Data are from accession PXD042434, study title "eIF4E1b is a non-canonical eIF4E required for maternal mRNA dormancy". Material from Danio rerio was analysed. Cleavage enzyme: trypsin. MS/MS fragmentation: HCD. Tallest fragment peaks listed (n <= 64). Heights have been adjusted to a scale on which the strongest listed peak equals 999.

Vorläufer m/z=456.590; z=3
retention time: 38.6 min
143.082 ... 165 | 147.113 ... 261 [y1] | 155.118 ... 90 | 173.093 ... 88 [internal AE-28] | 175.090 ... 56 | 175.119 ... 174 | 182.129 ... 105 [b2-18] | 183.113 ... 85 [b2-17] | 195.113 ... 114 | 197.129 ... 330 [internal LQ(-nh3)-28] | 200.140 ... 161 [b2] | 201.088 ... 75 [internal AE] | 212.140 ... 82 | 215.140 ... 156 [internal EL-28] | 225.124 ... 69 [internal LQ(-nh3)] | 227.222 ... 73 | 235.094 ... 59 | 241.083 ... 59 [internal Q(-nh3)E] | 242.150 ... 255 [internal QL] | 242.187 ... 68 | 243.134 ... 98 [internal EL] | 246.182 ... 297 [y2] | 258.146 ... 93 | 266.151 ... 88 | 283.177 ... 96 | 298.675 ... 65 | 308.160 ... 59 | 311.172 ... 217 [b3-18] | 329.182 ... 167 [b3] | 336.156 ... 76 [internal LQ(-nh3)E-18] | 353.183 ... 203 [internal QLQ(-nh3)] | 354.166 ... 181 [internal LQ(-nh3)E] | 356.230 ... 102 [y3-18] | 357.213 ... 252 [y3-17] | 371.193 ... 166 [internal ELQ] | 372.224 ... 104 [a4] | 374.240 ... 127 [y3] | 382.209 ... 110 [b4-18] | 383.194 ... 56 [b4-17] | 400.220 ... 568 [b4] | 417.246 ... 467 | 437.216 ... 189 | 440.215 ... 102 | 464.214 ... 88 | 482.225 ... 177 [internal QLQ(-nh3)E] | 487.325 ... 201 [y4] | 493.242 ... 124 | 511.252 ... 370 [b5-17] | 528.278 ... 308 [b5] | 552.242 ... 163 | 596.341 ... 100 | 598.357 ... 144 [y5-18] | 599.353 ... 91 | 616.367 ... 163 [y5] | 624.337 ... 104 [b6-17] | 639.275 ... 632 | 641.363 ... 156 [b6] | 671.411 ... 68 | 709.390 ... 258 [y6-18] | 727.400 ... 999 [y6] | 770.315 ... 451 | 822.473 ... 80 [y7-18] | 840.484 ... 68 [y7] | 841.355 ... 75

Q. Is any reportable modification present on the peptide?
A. Yes; ammonia loss on Q7.

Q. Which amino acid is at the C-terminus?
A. Lysine (K).

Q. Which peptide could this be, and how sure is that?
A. KAEAQLQ(-nh3)ELQVK
How sure: 0.90

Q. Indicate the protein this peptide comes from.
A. Myosin-9 isoform X1 (myh9b, A0AC58J082), residues 1252 to 1263.